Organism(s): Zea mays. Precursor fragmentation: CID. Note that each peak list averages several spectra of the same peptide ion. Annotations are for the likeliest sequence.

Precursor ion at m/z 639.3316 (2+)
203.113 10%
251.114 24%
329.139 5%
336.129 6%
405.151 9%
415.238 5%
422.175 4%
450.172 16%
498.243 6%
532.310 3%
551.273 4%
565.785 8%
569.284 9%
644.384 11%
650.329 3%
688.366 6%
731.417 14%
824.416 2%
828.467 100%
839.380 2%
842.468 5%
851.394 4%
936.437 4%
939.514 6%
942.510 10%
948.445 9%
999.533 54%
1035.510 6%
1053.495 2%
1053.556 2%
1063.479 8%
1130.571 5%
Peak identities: a2 = 251.114, b3 = 336.129, a4 = 422.175, b4 = 450.172, internal PSIEA = 498.243, y11(2+) = 565.785, internal PSIEAA = 569.284, y6 = 644.384, y7 = 731.417, y8 = 828.467, y9 = 942.510, y10 = 999.533, y11 = 1130.571
Best candidate: FMGNPSIEAAIK (99%)
Elemental formula: C57H92N14O17S
Calculated mass: 1276.6486 Da
Share of listed intensity explained: 74%
Residues the ladder does not order: I7-K12